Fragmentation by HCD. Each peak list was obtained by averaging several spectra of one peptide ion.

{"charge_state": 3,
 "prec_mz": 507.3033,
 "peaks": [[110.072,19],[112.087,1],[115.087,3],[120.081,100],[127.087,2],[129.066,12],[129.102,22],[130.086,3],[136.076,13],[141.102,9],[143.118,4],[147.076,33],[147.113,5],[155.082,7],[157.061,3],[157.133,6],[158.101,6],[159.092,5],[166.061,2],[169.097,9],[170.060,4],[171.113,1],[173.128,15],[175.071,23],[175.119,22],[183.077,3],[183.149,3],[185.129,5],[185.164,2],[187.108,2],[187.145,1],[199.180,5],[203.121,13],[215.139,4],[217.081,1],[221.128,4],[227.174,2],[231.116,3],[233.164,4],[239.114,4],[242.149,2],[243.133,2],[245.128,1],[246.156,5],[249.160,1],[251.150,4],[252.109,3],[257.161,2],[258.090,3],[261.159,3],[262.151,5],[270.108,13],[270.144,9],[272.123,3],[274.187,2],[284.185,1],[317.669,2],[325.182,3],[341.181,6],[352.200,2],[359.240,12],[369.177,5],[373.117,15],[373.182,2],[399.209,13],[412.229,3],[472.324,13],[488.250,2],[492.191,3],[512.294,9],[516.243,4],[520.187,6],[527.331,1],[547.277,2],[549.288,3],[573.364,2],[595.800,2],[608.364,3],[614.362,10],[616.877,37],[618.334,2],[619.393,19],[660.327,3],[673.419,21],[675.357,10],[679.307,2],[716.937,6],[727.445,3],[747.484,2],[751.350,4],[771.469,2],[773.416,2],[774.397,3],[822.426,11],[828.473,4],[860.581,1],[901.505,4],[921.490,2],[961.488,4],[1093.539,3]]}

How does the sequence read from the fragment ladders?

For precursor m/z 507.3033 and charge 3+: neutral mass 1518.888 Da.

Here is the y series, read from the C-terminus and starting from water plus a proton (19.018):
y1 175.119: +156.101 = R
y2 246.156: +71.037 = A
y3 359.240: +113.084 = L/I
y4 472.324: +113.084 = L/I
y5 619.393: +147.069 = F
y6 747.484: +128.091 = K
How far from the last y ion to MH+? 772.41 = an unresolved gap

b series, read from the N-terminus, starting from a proton (1.007):
b2 175.071: +174.064 = possibly A + C, or S + S (order not shown)
b(n) 660.327: +485.256 = an unresolved gap
b(n) 773.416: +113.089 = L/I
b(n) 901.505: +128.089 = K

That gives <gap 174.064><gap 485.256>LKFLLAR; these steps do not settle the rest. Leu and Ile weigh the same, so both are written L.

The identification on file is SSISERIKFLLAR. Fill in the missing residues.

174.064 Da is SS, whose residues add up to 174.064.
485.256 Da is ISER, whose residues add up to 485.260.
The peptide's calculated mass is 1518.888 Da.

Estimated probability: 99%
Assigned peaks:
- Imm-R-NH3, 112.087
- Imm-F, 120.081
- a2, 147.076
- b2-H2O, 157.061
- int. LA-CO, 157.133
- b2, 175.071
- y1, 175.119
- int. LA, 185.129
- int. LL-CO, 199.180
- int. SE, 217.081
- int. LL, 227.174
- int. FL-CO, 233.164
- y2, 246.156
- int. FL, 261.159
- b3-H2O, 270.144
- y3, 359.240
- int. SER, 373.182
- y4, 472.324
- int. ERIK, 527.331
- y9++, 573.364
- y10-NH3++, 608.364
- y10++, 616.877
- y5, 619.393
- b6, 660.327
- y12++, 716.937
- y6, 747.484
- b7, 773.416
- b8, 901.505